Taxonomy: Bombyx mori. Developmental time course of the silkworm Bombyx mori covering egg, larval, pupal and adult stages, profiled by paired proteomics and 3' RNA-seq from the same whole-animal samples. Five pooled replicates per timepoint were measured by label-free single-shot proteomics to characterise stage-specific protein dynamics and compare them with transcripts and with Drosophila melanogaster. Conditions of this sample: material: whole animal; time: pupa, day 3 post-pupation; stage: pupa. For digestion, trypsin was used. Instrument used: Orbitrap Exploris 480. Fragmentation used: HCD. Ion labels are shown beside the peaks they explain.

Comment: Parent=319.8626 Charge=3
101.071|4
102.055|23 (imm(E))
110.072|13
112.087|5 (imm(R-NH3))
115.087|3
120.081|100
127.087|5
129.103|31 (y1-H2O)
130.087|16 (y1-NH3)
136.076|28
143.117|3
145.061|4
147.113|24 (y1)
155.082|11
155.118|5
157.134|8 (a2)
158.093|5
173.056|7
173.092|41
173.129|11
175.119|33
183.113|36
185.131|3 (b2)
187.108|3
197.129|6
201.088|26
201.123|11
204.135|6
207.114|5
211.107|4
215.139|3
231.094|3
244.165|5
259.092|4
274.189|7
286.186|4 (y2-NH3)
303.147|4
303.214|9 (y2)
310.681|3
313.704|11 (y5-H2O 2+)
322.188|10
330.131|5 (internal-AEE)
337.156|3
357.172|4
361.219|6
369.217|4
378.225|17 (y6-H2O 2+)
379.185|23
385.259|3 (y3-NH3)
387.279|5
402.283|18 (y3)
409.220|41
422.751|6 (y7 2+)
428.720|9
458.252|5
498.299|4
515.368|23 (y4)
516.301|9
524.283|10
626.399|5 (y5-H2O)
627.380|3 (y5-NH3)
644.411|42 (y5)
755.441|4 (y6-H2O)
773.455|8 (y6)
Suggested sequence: IAEEIVRK
P(correct): 0.99
Modifications: none
Formula: C42H76N12O13
Theoretical neutral mass: 956.5655 Da
Mass error: +0.5 ppm
Explained intensity: 33%
Bonds covered: 7 of 7
Taxon: Bombyx mori
Neutral mass: 956.566 Da
Order not shown by the fragments: none